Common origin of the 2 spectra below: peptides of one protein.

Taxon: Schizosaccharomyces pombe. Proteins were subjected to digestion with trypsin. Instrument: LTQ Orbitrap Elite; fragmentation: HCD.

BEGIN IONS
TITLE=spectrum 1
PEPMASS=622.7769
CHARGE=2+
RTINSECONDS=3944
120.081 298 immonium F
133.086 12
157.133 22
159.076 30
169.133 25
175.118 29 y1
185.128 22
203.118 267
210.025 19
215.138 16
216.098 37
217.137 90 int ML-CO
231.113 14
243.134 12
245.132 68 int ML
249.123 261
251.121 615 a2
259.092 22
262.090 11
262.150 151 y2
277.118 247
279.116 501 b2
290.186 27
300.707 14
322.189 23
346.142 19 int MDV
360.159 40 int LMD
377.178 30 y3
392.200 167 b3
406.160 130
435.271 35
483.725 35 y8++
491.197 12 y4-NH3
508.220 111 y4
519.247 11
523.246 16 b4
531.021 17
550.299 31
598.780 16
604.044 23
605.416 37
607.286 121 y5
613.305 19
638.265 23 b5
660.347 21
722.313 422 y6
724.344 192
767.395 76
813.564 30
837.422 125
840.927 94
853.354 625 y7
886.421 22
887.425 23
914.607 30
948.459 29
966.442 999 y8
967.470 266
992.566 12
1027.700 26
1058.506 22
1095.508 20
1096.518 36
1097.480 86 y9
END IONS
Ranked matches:
- FMLMDVMDSR (prob. 0.99)

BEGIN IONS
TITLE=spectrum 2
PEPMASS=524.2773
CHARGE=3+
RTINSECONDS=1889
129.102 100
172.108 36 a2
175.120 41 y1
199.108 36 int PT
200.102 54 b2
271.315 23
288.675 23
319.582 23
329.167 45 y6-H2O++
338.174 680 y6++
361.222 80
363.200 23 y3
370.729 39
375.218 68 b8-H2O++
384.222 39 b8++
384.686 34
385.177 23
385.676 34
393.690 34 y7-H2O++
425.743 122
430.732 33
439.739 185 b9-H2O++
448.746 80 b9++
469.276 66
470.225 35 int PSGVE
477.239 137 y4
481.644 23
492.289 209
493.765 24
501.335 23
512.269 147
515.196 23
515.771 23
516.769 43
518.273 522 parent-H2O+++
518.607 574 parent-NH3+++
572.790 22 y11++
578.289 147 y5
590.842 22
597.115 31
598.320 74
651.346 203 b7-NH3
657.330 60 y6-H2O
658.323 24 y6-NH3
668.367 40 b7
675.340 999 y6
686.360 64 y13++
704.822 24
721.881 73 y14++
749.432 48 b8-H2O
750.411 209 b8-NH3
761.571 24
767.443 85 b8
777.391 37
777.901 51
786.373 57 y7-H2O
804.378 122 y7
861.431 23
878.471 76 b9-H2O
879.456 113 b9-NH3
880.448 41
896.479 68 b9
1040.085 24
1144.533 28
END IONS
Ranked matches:
- QAVKPSGVEPTNTSR (prob. 0.99)

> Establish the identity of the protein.
Eukaryotic translation initiation factor 4 gamma (tif471, Q10475).

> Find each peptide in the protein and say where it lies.
QAVKPSGVEPTNTSR (42-56), FMLMDVMDSR (1233-1242).

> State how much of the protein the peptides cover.
25 of its 1403 residues (2%).